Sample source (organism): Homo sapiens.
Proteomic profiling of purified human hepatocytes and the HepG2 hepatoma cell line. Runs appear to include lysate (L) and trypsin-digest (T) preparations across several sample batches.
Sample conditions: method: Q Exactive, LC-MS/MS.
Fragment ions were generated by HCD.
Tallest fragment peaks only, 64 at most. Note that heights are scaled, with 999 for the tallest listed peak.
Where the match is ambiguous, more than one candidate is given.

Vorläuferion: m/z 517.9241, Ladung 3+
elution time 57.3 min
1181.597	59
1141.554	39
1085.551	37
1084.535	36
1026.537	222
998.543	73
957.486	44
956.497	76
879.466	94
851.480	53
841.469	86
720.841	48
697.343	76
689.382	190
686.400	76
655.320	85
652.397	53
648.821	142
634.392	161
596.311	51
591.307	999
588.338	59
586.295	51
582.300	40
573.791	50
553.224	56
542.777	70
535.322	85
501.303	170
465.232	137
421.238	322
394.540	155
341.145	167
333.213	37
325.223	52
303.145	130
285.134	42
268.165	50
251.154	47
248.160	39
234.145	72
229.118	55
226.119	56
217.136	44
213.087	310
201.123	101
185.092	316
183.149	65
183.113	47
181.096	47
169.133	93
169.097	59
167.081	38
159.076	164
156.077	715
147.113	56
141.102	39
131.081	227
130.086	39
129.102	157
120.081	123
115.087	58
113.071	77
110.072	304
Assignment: ASPDPQDVRPSVFH
P(correct): 0.99
Monoisotopic mass: 1550.7478 Da; Explained intensity: 62%; Bonds covered: 9 of 13; Precursor neutral mass: 1550.750 Da; Order not shown by the fragments: A1-S2, V8-R9, P10-V12
Identified fragments: y1 at 156.077 | y2 at 303.145 | y5 at 586.295 | y7 at 841.469 | y7^2 at 421.238 | y8 at 956.497 | y9^2 at 542.777 | y10 at 1181.597 | y10^2 at 591.307 | y11^2 at 648.821 | y12^2 at 697.343 | y12^3 at 465.232 | b2 at 159.076 | y2-H2O at 285.134 | y10-H2O^2 at 582.300 | a2 at 131.081 | internal SP-H2O at 167.081 | internal SP at 185.092 | internal PD at 213.087 | internal PQ at 226.119 | internal DPQ at 341.145 | internal PDPQD at 553.224 | internal PQDVR at 596.311 | imm H at 110.072 | imm F at 120.081